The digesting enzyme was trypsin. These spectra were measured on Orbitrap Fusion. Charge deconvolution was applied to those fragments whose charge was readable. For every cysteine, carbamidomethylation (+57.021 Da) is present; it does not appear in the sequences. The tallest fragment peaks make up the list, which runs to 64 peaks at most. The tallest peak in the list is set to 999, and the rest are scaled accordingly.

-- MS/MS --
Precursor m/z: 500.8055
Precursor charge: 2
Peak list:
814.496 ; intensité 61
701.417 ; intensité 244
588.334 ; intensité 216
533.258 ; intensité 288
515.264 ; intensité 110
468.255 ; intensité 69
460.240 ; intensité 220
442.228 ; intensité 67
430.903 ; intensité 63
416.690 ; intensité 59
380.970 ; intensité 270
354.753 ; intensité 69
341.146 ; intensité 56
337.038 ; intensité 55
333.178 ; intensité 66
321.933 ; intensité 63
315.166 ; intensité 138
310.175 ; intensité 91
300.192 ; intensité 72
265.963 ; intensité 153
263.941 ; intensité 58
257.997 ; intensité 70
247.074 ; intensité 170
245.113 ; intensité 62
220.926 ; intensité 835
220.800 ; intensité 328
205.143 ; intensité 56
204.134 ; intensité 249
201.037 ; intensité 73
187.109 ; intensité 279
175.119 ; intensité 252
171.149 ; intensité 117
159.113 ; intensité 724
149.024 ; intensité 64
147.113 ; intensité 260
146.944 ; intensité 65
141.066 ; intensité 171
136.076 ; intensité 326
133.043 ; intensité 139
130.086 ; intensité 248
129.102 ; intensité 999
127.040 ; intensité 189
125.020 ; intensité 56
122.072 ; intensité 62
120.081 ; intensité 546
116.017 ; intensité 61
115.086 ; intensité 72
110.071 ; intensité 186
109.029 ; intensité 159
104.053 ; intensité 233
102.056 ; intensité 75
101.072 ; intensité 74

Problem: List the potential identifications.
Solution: SVILKPSEK
Estimated confidence: very strong, 99%

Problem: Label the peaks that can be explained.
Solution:
* 147.113 = y1
* 460.240 = y4
* 588.334 = y5
* 701.417 = y6
* 814.496 = y7
* 187.109 = b2
* 300.192 = b3
* 129.102 = y1-18
* 130.086 = y1-17
* 442.228 = y4-18
* 159.113 = a2
* 102.056 = imm E

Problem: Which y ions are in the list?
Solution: y1, y4, y5, y6 and y7.

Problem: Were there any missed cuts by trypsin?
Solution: No site was missed.